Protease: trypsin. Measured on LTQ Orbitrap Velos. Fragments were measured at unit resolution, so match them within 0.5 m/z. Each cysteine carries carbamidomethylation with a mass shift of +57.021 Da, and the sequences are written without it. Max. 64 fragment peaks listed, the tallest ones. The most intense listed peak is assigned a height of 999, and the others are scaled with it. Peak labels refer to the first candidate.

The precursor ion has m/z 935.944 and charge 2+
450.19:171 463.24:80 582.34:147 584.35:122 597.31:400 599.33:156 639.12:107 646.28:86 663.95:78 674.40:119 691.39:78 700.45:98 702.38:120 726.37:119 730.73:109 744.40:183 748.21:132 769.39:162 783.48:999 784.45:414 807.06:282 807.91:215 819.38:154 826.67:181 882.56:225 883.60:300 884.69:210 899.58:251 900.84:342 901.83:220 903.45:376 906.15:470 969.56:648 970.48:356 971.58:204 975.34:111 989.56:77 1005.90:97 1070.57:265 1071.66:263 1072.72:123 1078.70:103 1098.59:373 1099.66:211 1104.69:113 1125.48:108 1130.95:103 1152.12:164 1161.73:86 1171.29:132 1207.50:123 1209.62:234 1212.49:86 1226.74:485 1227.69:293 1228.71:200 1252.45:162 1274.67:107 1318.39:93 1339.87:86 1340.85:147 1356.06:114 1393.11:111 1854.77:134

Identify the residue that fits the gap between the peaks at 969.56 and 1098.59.
The spacing comes out at 129.03. That corresponds to glutamate (E), residue mass 129.04.

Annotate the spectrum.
{"450.19": "y3", "597.31": "y4", "726.37": "y5", "783.48": "y6", "882.56": "y7", "969.56": "y8", "1098.59": "y9", "1226.74": "y10", "1339.87": "y11", "989.56": "b9", "1274.67": "b12", "1209.62": "y10-NH3", "1070.57": "b10-H2O", "784.45": "y6 isotope", "970.48": "y8 isotope", "1099.66": "y9 isotope", "1227.69": "y10 isotope"}

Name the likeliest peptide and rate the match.
VTDTDIQESVGEFFQR 99%

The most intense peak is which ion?
m/z 783.48 is assigned as y6, that is, the last 6 residues (GEFFQR), charge 1+.

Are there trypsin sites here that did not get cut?
It has none.